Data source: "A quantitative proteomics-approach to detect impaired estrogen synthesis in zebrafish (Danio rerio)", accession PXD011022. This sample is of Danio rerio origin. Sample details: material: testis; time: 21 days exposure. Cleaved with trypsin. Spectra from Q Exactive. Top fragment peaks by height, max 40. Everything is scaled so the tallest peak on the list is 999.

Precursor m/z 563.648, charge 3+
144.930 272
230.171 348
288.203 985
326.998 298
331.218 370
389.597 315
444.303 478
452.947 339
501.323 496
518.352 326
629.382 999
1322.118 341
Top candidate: (+229.16)-TLGQLTEQVSDLR
How sure: 90%
Mods: a TMT 6/10/11-plex tag on the N-terminus
Monoisotopic mass: 1687.9308 Da
Matched intensity: 66%
Source protein: Vinculin (vclb, A0A0S2I7K2)
Protein positions: 327-339
Order not shown by the fragments: L5-D11, L12-R13
Ion assignments: tag ion at 230.171, y2 at 288.203, b1 at 331.218, b2 at 444.303, b3 at 501.323, b4 at 629.382